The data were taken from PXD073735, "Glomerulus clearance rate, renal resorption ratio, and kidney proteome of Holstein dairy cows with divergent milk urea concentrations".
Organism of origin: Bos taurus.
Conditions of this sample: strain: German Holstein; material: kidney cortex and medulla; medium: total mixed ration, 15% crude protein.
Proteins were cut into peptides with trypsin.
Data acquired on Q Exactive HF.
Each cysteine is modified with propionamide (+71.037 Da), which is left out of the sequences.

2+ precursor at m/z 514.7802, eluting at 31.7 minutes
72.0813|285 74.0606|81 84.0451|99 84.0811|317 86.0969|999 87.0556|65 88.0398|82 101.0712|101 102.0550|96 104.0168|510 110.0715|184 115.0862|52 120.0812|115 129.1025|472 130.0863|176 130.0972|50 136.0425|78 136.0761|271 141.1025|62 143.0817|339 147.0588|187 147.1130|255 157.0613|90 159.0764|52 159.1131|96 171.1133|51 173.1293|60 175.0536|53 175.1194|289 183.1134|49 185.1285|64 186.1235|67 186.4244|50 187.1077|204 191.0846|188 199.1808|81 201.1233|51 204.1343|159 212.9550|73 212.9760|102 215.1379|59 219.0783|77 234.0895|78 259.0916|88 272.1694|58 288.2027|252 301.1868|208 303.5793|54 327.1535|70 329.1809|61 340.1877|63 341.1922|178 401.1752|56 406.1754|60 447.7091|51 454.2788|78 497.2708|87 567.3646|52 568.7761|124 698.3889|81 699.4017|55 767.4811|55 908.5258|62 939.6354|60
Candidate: CSSILIHGK 99%
PTMs: only the fixed ones | Calculated monoisotopic mass: 1027.5485 Da | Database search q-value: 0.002 | Order taken from the database: C1-S2, S3-I4
Marked peaks:
72.0813|285[?] 74.0606|81[?] 84.0451|99[?] 84.0811|317[immonium K-NH3] 86.0969|999[immonium L/I] 87.0556|65[?] 88.0398|82[?] 101.0712|101[?] 102.0550|96[?] 104.0168|510[?] 110.0715|184[immonium H] 115.0862|52[?] 120.0812|115[?] 129.1025|472[y1-H2O] 130.0863|176[y1-NH3] 130.0972|50[?] 136.0425|78[?] 136.0761|271[?] 141.1025|62[?] 143.0817|339[?] 147.0588|187[a1] 147.1130|255[y1] 157.0613|90[?] 159.0764|52[?] 159.1131|96[?] 171.1133|51[?] 173.1293|60[?] 175.0536|53[?] 175.1194|289[?] 183.1134|49[?] 185.1285|64[?] 186.1235|67[y2-H2O] 186.4244|50[?] 187.1077|204[y2-NH3] 191.0846|188[?] 199.1808|81[?] 201.1233|51[?] 204.1343|159[y2] 212.9550|73[?] 212.9760|102[?] 215.1379|59[?] 219.0783|77[?] 234.0895|78[a2] 259.0916|88[?] 272.1694|58[?] 288.2027|252[?] 301.1868|208[?] 303.5793|54[?] 327.1535|70[?] 329.1809|61[?] 340.1877|63[?] 341.1922|178[y3] 401.1752|56[?] 406.1754|60[?] 447.7091|51[?] 454.2788|78[y4] 497.2708|87[?] 567.3646|52[y5] 568.7761|124[?] 698.3889|81[?] 699.4017|55[?] 767.4811|55[y7] 908.5258|62[?] 939.6354|60[?]